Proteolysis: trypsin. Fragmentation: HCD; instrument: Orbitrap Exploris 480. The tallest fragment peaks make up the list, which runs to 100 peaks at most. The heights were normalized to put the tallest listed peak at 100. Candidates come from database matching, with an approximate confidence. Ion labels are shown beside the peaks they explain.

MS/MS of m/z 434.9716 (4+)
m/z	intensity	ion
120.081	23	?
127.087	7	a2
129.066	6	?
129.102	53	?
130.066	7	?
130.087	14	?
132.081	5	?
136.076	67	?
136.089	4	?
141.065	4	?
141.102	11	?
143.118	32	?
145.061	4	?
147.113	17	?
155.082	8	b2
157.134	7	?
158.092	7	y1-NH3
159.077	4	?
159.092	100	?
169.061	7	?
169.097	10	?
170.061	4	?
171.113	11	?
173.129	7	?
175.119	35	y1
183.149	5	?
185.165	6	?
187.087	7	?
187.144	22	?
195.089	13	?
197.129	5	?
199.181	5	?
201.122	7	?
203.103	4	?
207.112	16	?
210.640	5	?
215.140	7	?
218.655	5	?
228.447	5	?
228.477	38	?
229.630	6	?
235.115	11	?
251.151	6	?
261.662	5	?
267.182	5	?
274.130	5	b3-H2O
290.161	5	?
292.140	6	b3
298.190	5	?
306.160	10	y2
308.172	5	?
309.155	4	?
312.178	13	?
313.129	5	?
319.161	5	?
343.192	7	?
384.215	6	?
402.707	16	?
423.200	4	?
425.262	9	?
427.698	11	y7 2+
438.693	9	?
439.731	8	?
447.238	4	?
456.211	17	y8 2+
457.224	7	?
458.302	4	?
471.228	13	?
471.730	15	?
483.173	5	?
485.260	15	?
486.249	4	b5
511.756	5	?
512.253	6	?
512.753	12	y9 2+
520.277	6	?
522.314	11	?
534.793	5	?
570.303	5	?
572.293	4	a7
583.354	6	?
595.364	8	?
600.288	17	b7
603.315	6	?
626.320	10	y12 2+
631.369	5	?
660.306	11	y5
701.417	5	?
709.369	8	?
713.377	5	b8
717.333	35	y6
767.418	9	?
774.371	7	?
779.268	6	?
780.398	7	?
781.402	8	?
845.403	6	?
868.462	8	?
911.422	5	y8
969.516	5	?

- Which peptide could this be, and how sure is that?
  GPHPPGGLLGHGPQEMR
Conf.: very high, 99%
Runners-up: none